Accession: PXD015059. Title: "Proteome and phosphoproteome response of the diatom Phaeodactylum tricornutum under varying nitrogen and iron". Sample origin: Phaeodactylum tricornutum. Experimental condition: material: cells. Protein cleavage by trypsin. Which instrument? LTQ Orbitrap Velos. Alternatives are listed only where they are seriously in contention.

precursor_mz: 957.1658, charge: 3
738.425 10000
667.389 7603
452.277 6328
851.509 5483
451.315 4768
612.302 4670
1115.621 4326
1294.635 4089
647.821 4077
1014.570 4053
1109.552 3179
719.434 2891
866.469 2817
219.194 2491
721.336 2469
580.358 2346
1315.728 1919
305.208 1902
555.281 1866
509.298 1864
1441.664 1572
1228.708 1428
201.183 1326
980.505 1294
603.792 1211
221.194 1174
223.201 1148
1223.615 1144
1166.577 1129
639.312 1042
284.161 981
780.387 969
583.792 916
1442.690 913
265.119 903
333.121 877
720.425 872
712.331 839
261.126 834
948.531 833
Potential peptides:
* [iTRAQ8plex]-FGPIM[Oxidation]NEGGAM[Oxidation]LSLTYIASEK[iTRAQ8plex] - 0.99
Formula: C113[13C]14H205N29[15N]2O39S2
Monoisotopic mass: 2868.4863 Da
Error: -3.7 ppm
Share of listed intensity explained: 71%
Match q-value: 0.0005
What each peak is: 451.315 y1, 580.358 y2, 667.389 y3, 738.425 y4, 851.509 y5, 1014.570 y6, 1115.621 y7, 1228.708 y8, 1315.728 y9, 452.277 b1, 509.298 b2, 719.434 b4, 866.469 b5, 980.505 b6, 1109.552 b7, 1166.577 b8, 1294.635 b10, 1441.664 b11, 261.126 internal IM[Oxidation], 265.119 internal TY, 333.121 internal GGAM[Oxidation], 305.208 cleaved tag